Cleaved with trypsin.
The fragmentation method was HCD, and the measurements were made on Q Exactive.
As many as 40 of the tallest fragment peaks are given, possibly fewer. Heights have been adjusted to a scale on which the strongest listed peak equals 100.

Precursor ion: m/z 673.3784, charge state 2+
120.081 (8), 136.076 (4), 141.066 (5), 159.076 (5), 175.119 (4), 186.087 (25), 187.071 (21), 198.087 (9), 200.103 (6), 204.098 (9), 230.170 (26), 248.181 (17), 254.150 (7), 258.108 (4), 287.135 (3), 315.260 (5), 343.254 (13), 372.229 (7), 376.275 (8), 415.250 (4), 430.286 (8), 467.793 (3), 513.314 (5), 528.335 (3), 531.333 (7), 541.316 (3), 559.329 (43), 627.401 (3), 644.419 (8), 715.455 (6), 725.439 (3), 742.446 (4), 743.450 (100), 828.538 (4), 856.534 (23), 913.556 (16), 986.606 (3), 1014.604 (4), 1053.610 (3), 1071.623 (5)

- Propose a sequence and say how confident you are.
  (tmt)-LSELALGTGAQG
ID confidence: 0.99

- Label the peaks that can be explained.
  b5 743.450
b3 559.329
cleaved tag 230.170
y2-H2O 186.087
b6 856.534
y2-NH3 187.071
b7 913.556
b1 343.254
y2 204.098
b2 430.286
a3 531.333
a5 715.455
internal AQ 200.103
internal GT 159.076
a1 315.260
internal GT-H2O 141.066
b9 1071.623
a6 828.538
b8 1014.604
y3-NH3 258.108
b5-H2O 725.439
b9-H2O 1053.610
b3-H2O 541.316
a8 986.606
internal GTGA 287.135

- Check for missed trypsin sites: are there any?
  No.

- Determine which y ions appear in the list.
  y2.

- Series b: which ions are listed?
  b1, b2, b3, b5, b6, b7, b8 and b9.

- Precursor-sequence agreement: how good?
  Computed m/z 673.3799, giving -2.2 ppm error.